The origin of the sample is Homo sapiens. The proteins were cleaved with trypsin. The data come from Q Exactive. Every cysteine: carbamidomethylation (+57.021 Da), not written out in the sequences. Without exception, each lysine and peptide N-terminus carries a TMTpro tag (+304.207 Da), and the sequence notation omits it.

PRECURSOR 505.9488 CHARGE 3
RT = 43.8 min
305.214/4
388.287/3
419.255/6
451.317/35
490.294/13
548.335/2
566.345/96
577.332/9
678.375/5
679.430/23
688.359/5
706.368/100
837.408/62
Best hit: NASEMIDK (99%)
Modified residues: only the fixed ones | Error: -0.9 ppm | Share of listed intensity explained: 97% | Bonds covered: 6 of 7 | Protein's organism: Homo sapiens | Order not shown by the fragments: S3-E4
Assignments: 305.214 (intact tag), 419.255 (b1+), 451.317 (y1+), 490.294 (b2+), 548.335 (y2-H2O+), 566.345 (y2+), 678.375 (a4+), 679.430 (y3+), 688.359 (b4-H2O+), 706.368 (b4+), 837.408 (b5+)